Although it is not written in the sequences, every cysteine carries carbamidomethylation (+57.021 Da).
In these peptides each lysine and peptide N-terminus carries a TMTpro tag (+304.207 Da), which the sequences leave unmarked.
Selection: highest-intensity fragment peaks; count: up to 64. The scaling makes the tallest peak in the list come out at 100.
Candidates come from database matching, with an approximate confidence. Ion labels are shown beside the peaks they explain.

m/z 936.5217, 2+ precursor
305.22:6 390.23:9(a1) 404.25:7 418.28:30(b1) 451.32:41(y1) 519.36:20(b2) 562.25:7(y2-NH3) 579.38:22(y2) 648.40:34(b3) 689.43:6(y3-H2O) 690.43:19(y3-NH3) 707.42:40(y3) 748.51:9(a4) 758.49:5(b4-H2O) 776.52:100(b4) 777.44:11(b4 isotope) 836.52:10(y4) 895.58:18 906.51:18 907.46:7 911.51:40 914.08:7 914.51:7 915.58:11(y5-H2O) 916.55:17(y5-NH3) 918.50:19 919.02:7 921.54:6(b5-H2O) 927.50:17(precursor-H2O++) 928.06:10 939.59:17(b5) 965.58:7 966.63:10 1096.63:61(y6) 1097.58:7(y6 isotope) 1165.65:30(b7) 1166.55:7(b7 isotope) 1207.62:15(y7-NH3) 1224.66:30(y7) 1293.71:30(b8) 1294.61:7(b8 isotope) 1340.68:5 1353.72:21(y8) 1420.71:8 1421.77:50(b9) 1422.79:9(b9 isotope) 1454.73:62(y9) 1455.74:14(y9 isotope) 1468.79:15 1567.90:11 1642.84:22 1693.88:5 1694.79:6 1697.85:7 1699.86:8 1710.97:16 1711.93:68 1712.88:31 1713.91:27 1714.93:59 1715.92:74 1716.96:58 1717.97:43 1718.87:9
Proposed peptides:
#1 LTEQYPEQQK	0.99
Modifications: only the fixed ones | Formula: C71[13C]14H136N16[15N]4O26 | Calculated monoisotopic mass: 1871.0286 Da | Precursor error: +0.1 ppm | Share of listed intensity explained: 55% | Precursor neutral mass: 1871.029 Da

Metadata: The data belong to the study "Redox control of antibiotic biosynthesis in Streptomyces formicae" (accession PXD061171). The sample is from Streptomyces formicae. Sample conditions: material: whole-cell biomass; medium: SFM agar; time: 5 days growth. The protease used was trypsin. Acquisition details: instrument Orbitrap Eclipse, fragmentation CID. Fragment masses are of low resolution, good to about 0.5 m/z.